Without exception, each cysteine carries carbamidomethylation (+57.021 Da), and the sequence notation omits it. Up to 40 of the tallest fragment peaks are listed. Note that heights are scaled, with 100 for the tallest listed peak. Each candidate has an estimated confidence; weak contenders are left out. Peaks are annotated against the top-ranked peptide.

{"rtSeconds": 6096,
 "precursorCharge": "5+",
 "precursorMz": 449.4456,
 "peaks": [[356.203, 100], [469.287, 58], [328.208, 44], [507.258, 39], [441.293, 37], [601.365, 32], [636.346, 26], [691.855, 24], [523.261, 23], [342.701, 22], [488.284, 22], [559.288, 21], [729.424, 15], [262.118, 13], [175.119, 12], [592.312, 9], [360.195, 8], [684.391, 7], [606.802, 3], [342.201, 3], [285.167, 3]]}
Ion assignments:
175.119,y1
488.284,y4
601.365,y5
729.424,y6
606.802,y11^2+
691.855,y13^2+
507.258,y14^3+
559.288,y16^3+
592.312,y17^3+
285.167,b3
356.203,b4
469.287,b5
328.208,a4
441.293,a5
Peptide: RAGAIVGVHGLSSGDHQIALER (confidence 0.99)
Calculated monoisotopic mass: 2242.1931 Da
Error: -0.6 ppm
Organism: Pseudomonas putida
Order not shown by the fragments: R1-G3, G7-V8, G10-L11, S12-H16, A19-E21

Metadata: Origin (species): Pseudomonas putida KT2440. Sample conditions: strain: PaW85 (KT2440 isogenic); material: whole cells; genotype: rluA deletion; medium: M9 glucose + casamino acids; time: mid-log phase. Proteins were cut into peptides with trypsin. Spectrometer: LTQ Orbitrap XL.